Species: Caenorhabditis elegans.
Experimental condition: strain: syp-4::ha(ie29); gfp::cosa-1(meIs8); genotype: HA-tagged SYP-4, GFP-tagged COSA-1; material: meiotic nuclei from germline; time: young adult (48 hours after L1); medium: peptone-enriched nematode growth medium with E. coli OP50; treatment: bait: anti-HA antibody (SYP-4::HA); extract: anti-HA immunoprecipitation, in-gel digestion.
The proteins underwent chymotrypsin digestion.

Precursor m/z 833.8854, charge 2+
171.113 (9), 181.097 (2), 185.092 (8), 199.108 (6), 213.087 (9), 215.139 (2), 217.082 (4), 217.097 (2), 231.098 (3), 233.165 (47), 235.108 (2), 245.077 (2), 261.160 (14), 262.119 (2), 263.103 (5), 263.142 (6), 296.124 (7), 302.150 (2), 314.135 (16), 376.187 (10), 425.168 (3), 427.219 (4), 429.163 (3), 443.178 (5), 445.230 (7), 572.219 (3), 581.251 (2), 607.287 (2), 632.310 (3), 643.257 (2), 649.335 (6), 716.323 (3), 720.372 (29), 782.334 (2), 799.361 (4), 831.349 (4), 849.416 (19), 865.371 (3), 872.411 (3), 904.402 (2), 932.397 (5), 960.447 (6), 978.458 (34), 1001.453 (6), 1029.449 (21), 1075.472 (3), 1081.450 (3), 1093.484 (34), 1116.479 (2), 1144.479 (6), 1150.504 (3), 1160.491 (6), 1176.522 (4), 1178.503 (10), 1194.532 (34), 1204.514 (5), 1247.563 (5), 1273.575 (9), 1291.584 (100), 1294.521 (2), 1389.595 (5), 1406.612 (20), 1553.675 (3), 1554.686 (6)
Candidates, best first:
#1 IFDPTDEEARTEML (prob. 0.99)
Formula: C71H111N17O27S
Theoretical neutral mass: 1665.7556 Da
Error: +0.4 ppm
Intensity explained: 79%
Backbone bonds with an ion: 10 of 13
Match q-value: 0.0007
Protein: Hydroxyacid-oxoacid transhydrogenase, mitochondrial (hphd-1, Q9U2M4)
Protein positions: 295-308
Taxon: Caenorhabditis elegans
Residues the ladder does not order: R10-E12, M13-L14
Matched peaks:
mz,ion
1291.58,y11
233.17,a2
1093.48,y9
1194.53,y10
978.46,y8
720.37,y6
1406.61,y12
849.42,y7
314.14,int. DPT
261.16,b2
376.19,b3
171.11,int. PT-28
213.09,int. DP
1273.58,y11-18
185.09,int. DP-28
296.12,int. DPT-18
649.34,y5
199.11,int. PT
263.14,y2
960.45,y8-18
443.18,int. PTDE
1389.60,y12-17
263.10,int. FD
217.08,int. TD
1176.52,y10-18
231.10,int. TE
1075.47,y9-18
572.22,int. PTDEE
1553.68,y13
429.16,int. DPTD
632.31,y5-17
235.11,int. FD-28
245.08,int. DE
181.10,int. PT-18
643.26,int. PTDEEA